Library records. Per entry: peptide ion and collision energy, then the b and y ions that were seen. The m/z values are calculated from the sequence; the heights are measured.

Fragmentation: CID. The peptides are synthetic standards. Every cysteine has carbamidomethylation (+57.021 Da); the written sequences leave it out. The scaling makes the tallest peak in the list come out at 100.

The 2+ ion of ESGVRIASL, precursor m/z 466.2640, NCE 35
#1 132.102 1 y1
#2 217.082 3 b2
#3 219.134 100 y2
#4 290.171 12 y3
#5 357.201 4 b7^2
#6 358.227 4 y7^2
#7 373.172 4 b4
#8 400.717 12 b8^2
#9 403.255 11 y4
#10 529.273 3 b5
#11 559.356 32 y5
#12 642.357 4 b6
#13 658.425 1 y6
#14 713.394 25 b7
#15 715.446 11 y7
#16 800.426 12 b8

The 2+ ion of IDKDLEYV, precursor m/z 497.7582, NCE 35
#1 229.118 24 b2
#2 281.150 83 y2
#3 293.166 2 b5^2
#4 357.213 6 b3
#5 357.687 6 b6^2
#6 383.703 2 y6^2
#7 410.192 9 y3
#8 439.219 99 b7^2
#9 441.216 8 y7^2
#10 472.240 9 b4
#11 523.276 2 y4
#12 585.324 22 b5
#13 638.303 4 y5
#14 714.367 100 b6
#15 766.398 54 y6
#16 877.430 93 b7
#17 881.425 27 y7

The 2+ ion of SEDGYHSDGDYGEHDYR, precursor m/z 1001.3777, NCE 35
#1 338.182 57 y2
#2 453.209 5 y3
#3 552.194 1 b5
#4 590.268 19 y4
#5 657.255 3 y11^2
#6 689.253 25 b6
#7 719.311 4 y5
#8 725.785 31 y12^2
#9 775.277 1 b14^2
#10 776.285 31 b7
#11 807.316 4 y13^2
#12 832.790 2 b15^2
#13 835.827 55 y14^2
#14 891.312 51 b8
#15 893.340 40 y15^2
#16 914.322 2 b16^2
#17 939.396 100 y7
#18 948.333 4 b9
#19 957.862 3 y16^2
#20 1054.422 5 y8
#21 1063.360 60 b10
#22 1111.444 78 y9
#23 1226.423 38 b11
#24 1283.445 3 b12
#25 1313.503 60 y11
#26 1412.487 17 b13
#27 1450.562 19 y12
#28 1549.546 7 b14
#29 1664.573 64 b15
#30 1827.636 4 b16

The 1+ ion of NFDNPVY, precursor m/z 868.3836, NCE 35
#1 262.119 3 b2
#2 377.146 5 b3
#3 378.202 34 y3
#4 491.188 47 b4
#5 492.245 16 y4
#6 588.241 13 b5
#7 607.272 7 y5
#8 687.310 100 b6
#9 754.341 4 y6

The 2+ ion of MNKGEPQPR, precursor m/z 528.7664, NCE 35
#1 175.119 5 y1
#2 246.091 7 b2
#3 272.172 10 y2
#4 342.177 1 y6^2
#5 374.186 8 b3
#6 400.230 2 y3
#7 406.225 100 y7^2
#8 431.207 5 b4
#9 463.246 24 y8^2
#10 497.283 65 y4
#11 560.250 28 b5
#12 626.326 13 y5
#13 657.302 4 b6
#14 683.347 72 y6
#15 785.361 7 b7
#16 811.442 14 y7
#17 882.414 5 b8
#18 925.485 4 y8

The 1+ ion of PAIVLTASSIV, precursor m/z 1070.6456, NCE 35
#1 381.250 8 b4
#2 494.334 15 b5
#3 577.319 23 y6
#4 595.381 23 b6
#5 666.419 46 b7
#6 753.451 100 b8
#7 840.483 62 b9
#8 953.567 100 b10

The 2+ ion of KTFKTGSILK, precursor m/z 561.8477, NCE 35
#1 230.150 4 b2
#2 260.197 8 y2
#3 373.281 4 y3
#4 377.218 4 b3
#5 432.253 3 b8^2
#6 447.276 6 y8^2
#7 460.313 3 y4
#8 488.795 33 b9^2
#9 497.800 100 y9^2
#10 505.313 14 b4
#11 517.334 14 y5
#12 606.361 2 b5
#13 618.382 36 y6
#14 746.477 20 y7
#15 750.414 2 b7
#16 863.499 15 b8
#17 893.545 44 y8
#18 976.583 49 b9
#19 994.593 56 y9

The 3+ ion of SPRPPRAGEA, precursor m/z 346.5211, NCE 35
#1 268.153 1 b5^2
#2 381.722 1 b7^2
#3 410.233 3 b8^2
#4 427.236 4 y8^2
#5 474.754 100 b9^2
#6 475.762 25 y9^2

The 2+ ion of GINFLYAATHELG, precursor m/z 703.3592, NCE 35
#1 432.224 1 b4
#2 455.225 2 y4
#3 544.780 2 b10^2
#4 545.308 6 b5
#5 556.273 3 y5
#6 609.301 45 b11^2
#7 627.310 3 y6
#8 665.843 100 b12^2
#9 674.848 20 y12^2
#10 779.409 3 b7
#11 850.446 3 b8
#12 861.410 5 y8
#13 951.493 4 b9
#14 974.494 1 y9
#15 1088.552 5 b10
#16 1217.595 31 b11

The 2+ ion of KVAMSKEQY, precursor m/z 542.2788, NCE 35
#1 182.081 9 y1
#2 215.628 2 b4^2
#3 228.171 9 b2
#4 284.142 2 y4^2
#5 299.208 6 b3
#6 310.140 4 y2
#7 327.658 1 y5^2
#8 387.713 4 b7^2
#9 428.697 2 y7^2
#10 430.248 15 b4
#11 439.182 2 y3
#12 451.742 21 b8^2
#13 517.280 9 b5
#14 567.277 8 y4
#15 645.375 10 b6
#16 654.309 29 y5
#17 774.418 13 b7
#18 785.350 22 y6
#19 856.387 100 y7
#20 902.476 5 b8
#21 955.455 52 y8

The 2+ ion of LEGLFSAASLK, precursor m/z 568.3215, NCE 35
#1 243.134 26 b2
#2 260.197 1 y2
#3 300.155 16 b3
#4 347.229 7 y3
#5 413.239 19 b4
#6 418.266 5 y4
#7 447.258 2 y9^2
#8 489.303 6 y5
#9 511.779 2 y10^2
#10 560.308 11 b5
#11 576.335 24 y6
#12 647.340 2 b6
#13 718.377 3 b7
#14 723.404 80 y7
#15 789.414 3 b8
#16 836.488 5 y8
#17 876.446 1 b9
#18 893.509 100 y9
#19 1022.552 5 y10

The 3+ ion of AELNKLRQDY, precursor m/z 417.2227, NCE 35
#1 182.081 2 y1
#2 201.087 10 b2
#3 468.749 8 y7^2
#4 525.291 100 y8^2
#5 534.793 13 b9^2
#6 581.268 3 y4
#7 589.812 7 y9^2

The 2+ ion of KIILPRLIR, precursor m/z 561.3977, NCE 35
#1 175.119 47 y1
#2 242.186 17 b2
#3 283.207 6 b5^2
#4 288.203 14 y2
#5 327.724 22 y5^2
#6 355.270 14 b3
#7 361.258 6 b6^2
#8 384.266 19 y6^2
#9 401.287 19 y3
#10 417.800 36 b7^2
#11 440.808 58 y7^2
#12 468.354 33 b4
#13 474.342 17 b8^2
#14 497.350 83 y8^2
#15 654.441 72 y5
#16 721.508 25 b6
#17 767.525 36 y6
#18 834.592 17 b7
#19 880.609 72 y7
#20 947.676 100 b8
#21 993.693 19 y8